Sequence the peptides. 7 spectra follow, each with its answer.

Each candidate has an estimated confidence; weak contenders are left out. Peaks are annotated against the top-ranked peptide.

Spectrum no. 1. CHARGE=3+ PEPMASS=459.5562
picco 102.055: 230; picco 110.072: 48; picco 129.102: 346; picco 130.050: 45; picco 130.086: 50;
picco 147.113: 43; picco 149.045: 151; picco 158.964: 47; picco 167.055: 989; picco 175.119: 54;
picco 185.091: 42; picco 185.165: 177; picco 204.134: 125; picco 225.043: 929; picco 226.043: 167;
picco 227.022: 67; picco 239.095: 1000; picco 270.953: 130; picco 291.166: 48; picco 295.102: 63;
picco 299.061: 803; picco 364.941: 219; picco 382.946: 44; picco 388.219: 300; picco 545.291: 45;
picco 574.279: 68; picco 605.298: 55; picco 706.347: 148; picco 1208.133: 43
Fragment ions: 147.113 -> y(1), 204.134 -> y(2), 291.166 -> y(3), 388.219 -> y(4), 574.279 -> y(6), 545.291 -> b(5), 129.102 -> y(1)-H2O, 130.086 -> y(1)-NH3, 102.055 -> E immonium
Possible peptides:
- KLTSDEEGEPSGK [fairly high, 90%]
Error: +0.0 ppm
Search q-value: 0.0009

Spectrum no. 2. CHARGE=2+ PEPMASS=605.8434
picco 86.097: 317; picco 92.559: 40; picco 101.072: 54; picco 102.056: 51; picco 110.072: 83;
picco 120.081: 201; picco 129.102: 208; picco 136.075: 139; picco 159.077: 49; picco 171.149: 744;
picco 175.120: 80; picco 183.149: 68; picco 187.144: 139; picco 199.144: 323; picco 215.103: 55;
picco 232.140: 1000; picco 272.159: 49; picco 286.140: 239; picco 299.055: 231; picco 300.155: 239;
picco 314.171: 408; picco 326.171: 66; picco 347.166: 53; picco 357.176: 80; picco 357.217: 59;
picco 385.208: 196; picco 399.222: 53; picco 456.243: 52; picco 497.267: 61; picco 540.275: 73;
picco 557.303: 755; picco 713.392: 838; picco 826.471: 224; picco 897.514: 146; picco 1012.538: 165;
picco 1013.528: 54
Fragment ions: 175.120 -> y(1), 826.471 -> y(7), 897.514 -> y(8), 215.103 -> b(2), 314.171 -> b(3), 385.208 -> b(4), 497.267 -> y(4)-NH3, 86.097 -> L/I immonium, 102.056 -> E immonium
Possible peptides:
- DVVASPKLPER [fairly high, 90%]
Error: +0.4 ppm
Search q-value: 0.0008

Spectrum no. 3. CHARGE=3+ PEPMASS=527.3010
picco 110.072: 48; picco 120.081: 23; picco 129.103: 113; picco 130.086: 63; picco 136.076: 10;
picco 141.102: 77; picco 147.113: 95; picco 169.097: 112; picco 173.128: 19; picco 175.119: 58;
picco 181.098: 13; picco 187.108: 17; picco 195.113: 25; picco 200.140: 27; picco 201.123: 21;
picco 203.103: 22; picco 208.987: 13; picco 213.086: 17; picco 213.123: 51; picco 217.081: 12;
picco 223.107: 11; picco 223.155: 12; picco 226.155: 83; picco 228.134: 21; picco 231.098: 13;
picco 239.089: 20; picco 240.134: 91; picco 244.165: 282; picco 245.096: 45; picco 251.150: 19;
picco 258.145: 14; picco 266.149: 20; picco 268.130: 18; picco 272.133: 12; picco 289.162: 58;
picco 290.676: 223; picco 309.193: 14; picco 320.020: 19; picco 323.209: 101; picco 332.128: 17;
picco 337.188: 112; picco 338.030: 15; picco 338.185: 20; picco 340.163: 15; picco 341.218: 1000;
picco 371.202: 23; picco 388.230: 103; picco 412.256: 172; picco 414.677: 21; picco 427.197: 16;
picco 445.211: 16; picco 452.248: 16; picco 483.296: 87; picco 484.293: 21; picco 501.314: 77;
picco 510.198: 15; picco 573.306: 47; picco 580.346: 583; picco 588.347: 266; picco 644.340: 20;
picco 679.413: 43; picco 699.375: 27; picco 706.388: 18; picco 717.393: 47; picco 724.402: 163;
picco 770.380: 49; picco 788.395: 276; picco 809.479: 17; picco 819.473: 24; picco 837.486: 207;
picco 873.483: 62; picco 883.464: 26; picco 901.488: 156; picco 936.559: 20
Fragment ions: 147.113 -> y(1), 244.165 -> y(2), 341.218 -> y(3), 412.256 -> y(4), 483.296 -> y(5), 580.346 -> y(6), 290.676 -> y(6)++, 679.413 -> y(7), 936.559 -> y(10), 452.248 -> y(14)+++, 226.155 -> b(2), 573.306 -> b(5), 644.340 -> b(6), 788.395 -> b(8), 901.488 -> b(9), 717.393 -> b(15)++, 129.103 -> y(1)-H2O, 130.086 -> y(1)-NH3, 323.209 -> y(3)-H2O, 309.193 -> b(3)-CH4SO, 724.402 -> b(8)-CH4SO, 770.380 -> b(8)-H2O, 837.486 -> b(9)-CH4SO, 883.464 -> b(9)-H2O, 873.483 -> a(9), 141.102 -> int(PA-CO), 169.097 -> int(PA), 173.128 -> int(SL-CO), 195.113 -> int(PP), 201.123 -> int(SL), 240.134 -> int(PAA), 245.096 -> int(PM(ox)), 258.145 -> int(SGL), 266.149 -> int(APP), 332.128 -> int(PM(ox)S), 337.188 -> int(PAAP), 445.211 -> int(PM(ox)SL)
Possible peptides:
- KPM(ox)SLASGLVPAAPPK [high, 99%]
Error: +0.5 ppm
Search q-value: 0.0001

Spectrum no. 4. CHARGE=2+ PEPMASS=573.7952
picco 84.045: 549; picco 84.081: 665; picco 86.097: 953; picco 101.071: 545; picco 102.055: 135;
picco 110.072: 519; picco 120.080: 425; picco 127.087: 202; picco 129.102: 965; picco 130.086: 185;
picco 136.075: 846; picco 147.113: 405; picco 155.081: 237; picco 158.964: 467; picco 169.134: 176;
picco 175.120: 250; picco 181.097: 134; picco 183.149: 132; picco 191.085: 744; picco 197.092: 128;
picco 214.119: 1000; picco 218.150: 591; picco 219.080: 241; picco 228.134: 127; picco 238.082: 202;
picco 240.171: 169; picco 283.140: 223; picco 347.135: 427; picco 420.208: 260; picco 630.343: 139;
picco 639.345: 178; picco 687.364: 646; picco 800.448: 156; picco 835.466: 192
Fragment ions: 147.113 -> y(1), 218.150 -> y(2), 420.208 -> y(4), 630.343 -> y(6), 687.364 -> y(7), 800.448 -> y(8), 219.080 -> b(2), 347.135 -> b(3), 129.102 -> y(1)-H2O, 130.086 -> y(1)-NH3, 155.081 -> b(2)-CH4SO, 283.140 -> b(3)-CH4SO, 191.085 -> a(2), 84.045 -> Q-NH3 immonium, 84.081 -> K-NH3 immonium, 86.097 -> L/I immonium, 101.071 -> Q immonium
Possible peptides:
- M(ox)AQLGPISDAK [high, 99%]
Error: +0.7 ppm
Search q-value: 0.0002

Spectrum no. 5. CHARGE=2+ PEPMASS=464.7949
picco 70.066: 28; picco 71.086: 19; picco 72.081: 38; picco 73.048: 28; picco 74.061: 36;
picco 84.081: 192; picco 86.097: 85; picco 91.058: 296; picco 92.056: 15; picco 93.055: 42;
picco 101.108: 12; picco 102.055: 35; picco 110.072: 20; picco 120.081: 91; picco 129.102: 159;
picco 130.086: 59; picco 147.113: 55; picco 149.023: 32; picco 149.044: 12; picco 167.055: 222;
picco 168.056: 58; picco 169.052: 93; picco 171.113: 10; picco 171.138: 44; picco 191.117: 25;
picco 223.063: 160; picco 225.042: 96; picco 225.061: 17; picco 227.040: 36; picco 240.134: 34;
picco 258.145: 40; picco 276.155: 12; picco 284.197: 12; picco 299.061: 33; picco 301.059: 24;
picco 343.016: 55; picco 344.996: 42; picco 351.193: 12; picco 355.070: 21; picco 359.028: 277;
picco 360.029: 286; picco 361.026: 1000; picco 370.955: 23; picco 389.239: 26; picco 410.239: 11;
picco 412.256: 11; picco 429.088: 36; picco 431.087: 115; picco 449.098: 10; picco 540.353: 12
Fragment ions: 147.113 -> y(1), 276.155 -> y(2), 389.239 -> y(3), 540.353 -> b(5), 129.102 -> y(1)-H2O, 130.086 -> y(1)-NH3, 258.145 -> y(2)-H2O, 240.134 -> b(2)-NH3, 410.239 -> b(4)-NH3, 101.108 -> a(1), 72.081 -> V immonium, 84.081 -> K-NH3 immonium, 86.097 -> L/I immonium, 102.055 -> E immonium
Possible peptides:
- KQVAIIEK [fairly high, 90%]
Error: -0.1 ppm
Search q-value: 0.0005

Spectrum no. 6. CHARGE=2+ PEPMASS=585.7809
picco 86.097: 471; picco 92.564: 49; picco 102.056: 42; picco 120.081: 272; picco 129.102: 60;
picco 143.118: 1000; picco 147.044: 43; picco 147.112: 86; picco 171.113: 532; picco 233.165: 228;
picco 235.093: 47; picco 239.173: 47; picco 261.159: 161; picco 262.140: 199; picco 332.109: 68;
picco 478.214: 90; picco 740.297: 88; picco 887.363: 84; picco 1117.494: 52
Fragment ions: 147.112 -> y(1), 262.140 -> y(2), 478.214 -> y(4), 740.297 -> y(6), 887.363 -> y(7), 171.113 -> b(2), 129.102 -> y(1)-H2O, 143.118 -> a(2), 233.165 -> int(LF-CO), 261.159 -> int(LF), 332.109 -> int(SED), 86.097 -> L/I immonium, 102.056 -> E immonium, 120.081 -> F immonium
Possible peptides:
- AVLFC(mmts)LSEDK [high, 99%]
Error: +1.0 ppm
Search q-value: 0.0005

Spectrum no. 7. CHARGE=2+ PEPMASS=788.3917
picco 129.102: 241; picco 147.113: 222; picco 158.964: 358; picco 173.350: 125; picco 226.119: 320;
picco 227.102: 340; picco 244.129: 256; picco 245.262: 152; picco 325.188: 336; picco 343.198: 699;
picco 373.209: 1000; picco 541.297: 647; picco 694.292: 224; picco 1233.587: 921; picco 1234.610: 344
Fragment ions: 147.113 -> y(1), 373.209 -> y(3), 541.297 -> y(5), 1233.587 -> y(11), 244.129 -> b(2), 343.198 -> b(3), 129.102 -> y(1)-H2O, 226.119 -> b(2)-H2O, 227.102 -> b(2)-NH3, 325.188 -> b(3)-H2O
Possible peptides:
- KDVPDSQQHPAPEK [fairly high, 90%]
Error: -0.0 ppm
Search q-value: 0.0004

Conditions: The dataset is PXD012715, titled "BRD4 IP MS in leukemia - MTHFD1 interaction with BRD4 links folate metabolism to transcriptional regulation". organism=Homo sapiens. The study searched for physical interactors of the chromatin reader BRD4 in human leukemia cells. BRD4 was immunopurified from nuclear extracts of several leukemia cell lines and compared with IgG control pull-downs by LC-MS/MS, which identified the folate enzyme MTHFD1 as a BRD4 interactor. Sample details: material: nuclear extract of leukemia cells; treatment: anti-BRD4 pull-down; extract: BRD4 immunopurification, on-bead digest. Peptides were generated by digestion with trypsin. Instrument used: Q Exactive. Fragmentation used: HCD.